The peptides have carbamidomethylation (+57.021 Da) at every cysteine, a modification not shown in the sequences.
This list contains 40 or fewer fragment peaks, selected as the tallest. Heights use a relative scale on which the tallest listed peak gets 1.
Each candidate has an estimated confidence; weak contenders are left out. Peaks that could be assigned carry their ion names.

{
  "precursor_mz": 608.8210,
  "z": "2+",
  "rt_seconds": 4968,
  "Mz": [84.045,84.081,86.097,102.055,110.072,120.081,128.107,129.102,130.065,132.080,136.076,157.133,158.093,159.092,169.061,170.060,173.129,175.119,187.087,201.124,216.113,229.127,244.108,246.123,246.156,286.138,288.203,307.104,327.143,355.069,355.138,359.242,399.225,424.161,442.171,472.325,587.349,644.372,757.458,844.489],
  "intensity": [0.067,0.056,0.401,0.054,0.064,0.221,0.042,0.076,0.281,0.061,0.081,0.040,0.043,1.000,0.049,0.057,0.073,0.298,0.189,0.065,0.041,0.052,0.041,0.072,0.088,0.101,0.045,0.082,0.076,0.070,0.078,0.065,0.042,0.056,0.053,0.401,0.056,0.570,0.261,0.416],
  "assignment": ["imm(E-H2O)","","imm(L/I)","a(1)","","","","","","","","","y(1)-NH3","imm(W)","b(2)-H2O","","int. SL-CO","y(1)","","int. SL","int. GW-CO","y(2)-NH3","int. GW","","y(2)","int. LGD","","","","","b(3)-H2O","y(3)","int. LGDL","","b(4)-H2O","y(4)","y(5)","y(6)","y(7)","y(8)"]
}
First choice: EGWSLGDLLAR - 99%
Modified residues: none
Molecular formula: C54H85N15O17
Calculated mass: 1215.6248 Da
Matched intensity: 73%
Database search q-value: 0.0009

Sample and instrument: Source organism: Hyphomicrobium sp. MC8b. Sample details: strain: MC8b; material: cells; medium: mineral minimal medium; time: exponential phase; genome: PRJEB40967. The protease here was trypsin. Note that the instrument was Q Exactive HF.